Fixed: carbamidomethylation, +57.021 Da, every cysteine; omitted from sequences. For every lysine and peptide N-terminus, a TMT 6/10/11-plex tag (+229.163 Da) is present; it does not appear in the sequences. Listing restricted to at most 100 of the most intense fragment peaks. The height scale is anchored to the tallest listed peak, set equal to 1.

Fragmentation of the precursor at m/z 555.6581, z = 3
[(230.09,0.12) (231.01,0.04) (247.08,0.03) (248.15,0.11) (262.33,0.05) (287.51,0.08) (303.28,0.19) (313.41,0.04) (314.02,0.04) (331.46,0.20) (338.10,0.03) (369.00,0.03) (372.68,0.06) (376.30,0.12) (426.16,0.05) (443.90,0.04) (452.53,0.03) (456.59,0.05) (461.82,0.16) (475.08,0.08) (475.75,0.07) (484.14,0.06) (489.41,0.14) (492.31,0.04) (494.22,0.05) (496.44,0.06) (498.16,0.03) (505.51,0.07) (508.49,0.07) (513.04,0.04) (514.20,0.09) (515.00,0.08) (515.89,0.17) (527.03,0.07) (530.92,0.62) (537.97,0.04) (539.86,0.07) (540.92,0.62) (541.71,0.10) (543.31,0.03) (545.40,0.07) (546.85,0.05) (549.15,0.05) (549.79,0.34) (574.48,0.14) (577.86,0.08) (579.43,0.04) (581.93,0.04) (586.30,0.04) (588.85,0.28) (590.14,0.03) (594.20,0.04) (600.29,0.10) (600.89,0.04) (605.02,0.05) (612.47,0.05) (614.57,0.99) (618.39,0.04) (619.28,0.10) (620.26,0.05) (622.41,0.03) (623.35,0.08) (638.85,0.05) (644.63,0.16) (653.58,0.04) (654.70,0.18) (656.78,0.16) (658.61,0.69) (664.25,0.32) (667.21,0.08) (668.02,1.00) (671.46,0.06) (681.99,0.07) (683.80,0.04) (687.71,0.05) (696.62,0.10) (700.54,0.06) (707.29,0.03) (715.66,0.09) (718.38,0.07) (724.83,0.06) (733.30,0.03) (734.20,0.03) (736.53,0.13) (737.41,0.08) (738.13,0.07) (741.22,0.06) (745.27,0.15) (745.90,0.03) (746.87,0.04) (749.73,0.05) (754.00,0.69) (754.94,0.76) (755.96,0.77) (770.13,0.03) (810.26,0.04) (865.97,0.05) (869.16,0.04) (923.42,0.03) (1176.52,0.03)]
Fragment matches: 376.30 -> y1 | 489.41 -> y2 | 619.28 -> y10++ | 668.02 -> y11++ | 331.46 -> b1 | 586.30 -> b4 | 1176.52 -> b10 | 588.85 -> b10++ | 303.28 -> a1 | 549.79 -> precursor-H2O+++
First choice: TPSASAALPELK with a sodium ion in place of a proton (+21.982 Da) (unlocalised) (90%)
Protein: Nicotinamide/nicotinic acid mononucleotide adenylyltransferase 3 (Nmnat3, Q99JR6) | Species: Mus musculus | Observed mass: 1663.952 Da

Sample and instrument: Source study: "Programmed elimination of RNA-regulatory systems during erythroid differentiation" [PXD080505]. Organisms in this study: Homo sapiens and Mus musculus. Conditions of this sample: material: sorted blood reticulocytes; method: TMT multiplexed, SPS-MS3 with FAIMS; fraction: BPRP fraction 07. The protease used was trypsin. The peptide ions were fragmented by CID. The fragment scans are low resolution (about ±0.5 m/z).